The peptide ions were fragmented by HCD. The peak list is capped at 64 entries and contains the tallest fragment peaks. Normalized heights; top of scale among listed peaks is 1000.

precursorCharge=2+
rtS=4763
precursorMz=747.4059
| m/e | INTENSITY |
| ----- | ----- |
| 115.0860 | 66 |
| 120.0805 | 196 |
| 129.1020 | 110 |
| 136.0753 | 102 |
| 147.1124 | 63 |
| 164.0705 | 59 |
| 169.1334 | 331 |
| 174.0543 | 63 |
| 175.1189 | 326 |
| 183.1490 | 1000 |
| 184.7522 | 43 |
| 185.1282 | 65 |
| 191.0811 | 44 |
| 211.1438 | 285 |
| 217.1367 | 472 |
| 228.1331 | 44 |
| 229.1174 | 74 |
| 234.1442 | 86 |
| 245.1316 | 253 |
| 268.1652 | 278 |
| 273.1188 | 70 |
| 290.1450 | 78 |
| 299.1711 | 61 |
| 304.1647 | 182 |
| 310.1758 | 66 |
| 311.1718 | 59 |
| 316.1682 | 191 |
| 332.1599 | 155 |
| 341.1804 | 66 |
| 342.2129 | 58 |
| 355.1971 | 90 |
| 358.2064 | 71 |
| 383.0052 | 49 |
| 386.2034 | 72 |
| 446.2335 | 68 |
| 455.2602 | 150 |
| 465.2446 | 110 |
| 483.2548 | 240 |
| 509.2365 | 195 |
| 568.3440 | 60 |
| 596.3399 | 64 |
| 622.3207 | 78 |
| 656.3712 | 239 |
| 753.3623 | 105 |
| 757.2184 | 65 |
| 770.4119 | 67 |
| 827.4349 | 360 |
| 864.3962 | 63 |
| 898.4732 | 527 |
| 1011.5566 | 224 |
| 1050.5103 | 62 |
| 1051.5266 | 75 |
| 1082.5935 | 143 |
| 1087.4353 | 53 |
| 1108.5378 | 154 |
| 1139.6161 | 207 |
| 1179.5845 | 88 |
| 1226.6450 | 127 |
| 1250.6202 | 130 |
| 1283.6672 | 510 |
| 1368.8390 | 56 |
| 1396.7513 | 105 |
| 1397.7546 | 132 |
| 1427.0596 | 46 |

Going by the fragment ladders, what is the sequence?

The precursor sits at m/z 747.4059 with charge 2+, so the neutral mass is 1492.797 Da.

y ladder (C-terminus first), start = water + proton (19.018):
y1 175.1189: +156.1011 = R
y2 290.1450: +115.0261 = D
y 446.2335: +156.0885 = a gap consistent with R, or G + V
y 656.3712: +210.1377 = a gap consistent with L/I + P
y 770.4119: +114.0407 = N
y 827.4349: +57.0230 = G
y 898.4732: +71.0383 = A
y 1011.5566: +113.0834 = L/I
y 1082.5935: +71.0369 = A
y 1139.6161: +57.0226 = G
y 1226.6450: +87.0289 = S
y 1283.6672: +57.0222 = G
y 1396.7513: +113.0841 = L/I
Delta mass, final y ion to intact peptide (MH+): 97.05 = P

b ions read from the N-terminal end; the starting point is a proton (1.007):
b2 211.1438: +210.1365 = a gap consistent with L/I + P
b3 268.1652: +57.0214 = G
b4 355.1971: +87.0319 = S
b 483.2548: +128.0577 = a gap consistent with Q, or A + G
b 596.3399: +113.0851 = L/I

Reading, N- to C-terminus: PLGSGALAGN[210.1377][156.0885]DR (unresolved stretches are given as masses). I and L are not distinguished.

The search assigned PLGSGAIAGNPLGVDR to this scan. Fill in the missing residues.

PL weighs 210.137, for the gap of 210.1377.
GV weighs 156.090, for the gap of 156.0885.
Total: 1492.800 Da calculated, 1492.797 Da from the precursor.

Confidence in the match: secure, 99%
Identified fragments: 175.1189 y1 | 290.1450 y2 | 446.2335 y4 | 656.3712 y6 | 770.4119 y7 | 827.4349 y8 | 898.4732 y9 | 1011.5566 y10 | 1082.5935 y11 | 1139.6161 y12 | 1226.6450 y13 | 1283.6672 y14 | 1396.7513 y15 | 211.1438 b2 | 268.1652 b3 | 355.1971 b4 | 483.2548 b6 | 596.3399 b7 | 273.1188 y2-NH3 | 465.2446 b6-H2O | 183.1490 a2 | 455.2602 a6 | 568.3440 a7 | 185.1282 AI internal | 1397.7546 y15 isotope